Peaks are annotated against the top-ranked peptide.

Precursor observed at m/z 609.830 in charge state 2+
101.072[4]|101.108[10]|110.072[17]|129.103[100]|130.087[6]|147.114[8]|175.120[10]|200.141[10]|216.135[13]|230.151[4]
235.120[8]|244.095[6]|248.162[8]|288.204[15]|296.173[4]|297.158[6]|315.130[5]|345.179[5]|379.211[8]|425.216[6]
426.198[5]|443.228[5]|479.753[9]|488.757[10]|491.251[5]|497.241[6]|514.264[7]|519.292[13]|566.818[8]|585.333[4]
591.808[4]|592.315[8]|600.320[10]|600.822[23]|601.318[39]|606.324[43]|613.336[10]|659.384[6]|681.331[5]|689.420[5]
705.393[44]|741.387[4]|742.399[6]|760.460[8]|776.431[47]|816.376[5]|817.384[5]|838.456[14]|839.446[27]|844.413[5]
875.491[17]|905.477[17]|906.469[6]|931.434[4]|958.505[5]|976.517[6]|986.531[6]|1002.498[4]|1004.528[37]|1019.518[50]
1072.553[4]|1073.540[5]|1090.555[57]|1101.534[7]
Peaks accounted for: 175.120 (y1 +R) | 519.292 (y5) | 606.324 (y6 +S) | 705.393 (y7 +V) | 776.431 (y8 +A) | 905.477 (y9 +E) | 1019.518 (y10 +N) | 1090.555 (y11 +A) | 200.141 (b2 +KA) | 443.228 (b4 +NE) | 514.264 (b5 +A) | 613.336 (b6 +V) | 1002.498 (y10-NH3) | 1072.553 (y11-H2O) | 296.173 (b3-H2O) | 297.158 (b3-NH3) | 425.216 (b4-H2O) | 426.198 (b4-NH3) | 497.241 (b5-NH3) | 101.108 (a1) | 600.822 (precursor-H2O^2) | 601.318 (precursor-NH3^2) | 244.095 (internal NE) | 315.130 (internal ANE) | 345.179 (internal SGLS)
Best hit: KANEAVSGLSSR 0.99
Elemental formula: C49H87N17O19 | Matched intensity: 51% | Backbone bonds with an ion: 8 of 11 | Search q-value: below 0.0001 | Organism: Acididesulfobacillus acetoxydans | Residues whose order the peaks leave open: G8-S11

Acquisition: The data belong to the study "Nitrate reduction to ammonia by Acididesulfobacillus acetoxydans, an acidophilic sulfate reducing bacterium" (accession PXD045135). Taxonomy: Acididesulfobacillus acetoxydans. Experimental condition: strain: DSM 29876; material: cells; medium: anoxic basal medium with glycerol and yeast extract; time: mid-exponential phase; treatment: sulfate as electron acceptor (20 mM sulfate). Digestion enzyme: trypsin. Mass spectrometer Orbitrap Exploris 480, fragmentation HCD.